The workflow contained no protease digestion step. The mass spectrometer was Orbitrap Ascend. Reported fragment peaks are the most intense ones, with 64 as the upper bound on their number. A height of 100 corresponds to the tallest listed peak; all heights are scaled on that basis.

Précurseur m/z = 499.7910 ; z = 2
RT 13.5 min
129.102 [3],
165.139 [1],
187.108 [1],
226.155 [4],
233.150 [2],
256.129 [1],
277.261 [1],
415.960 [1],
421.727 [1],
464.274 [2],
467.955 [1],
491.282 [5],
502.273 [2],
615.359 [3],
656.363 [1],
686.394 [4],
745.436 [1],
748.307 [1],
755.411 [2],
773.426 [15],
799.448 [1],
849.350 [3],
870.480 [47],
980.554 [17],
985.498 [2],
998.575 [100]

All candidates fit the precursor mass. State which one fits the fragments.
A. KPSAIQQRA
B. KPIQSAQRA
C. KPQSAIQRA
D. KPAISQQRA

Candidate A, KPSAIQQRA. Matched b and y ions stand at 6 for A, 3 for B, 3 for C and 4 for D.

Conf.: 0.99
Peak annotations:
  226.16 b2
  256.13 int(PSA)
  491.28 precursor-NH3^2+
  502.27 y4
  615.36 y5
  686.39 y6
  755.41 y7-H2O
  773.43 y7
  870.48 y8
  998.58 precursor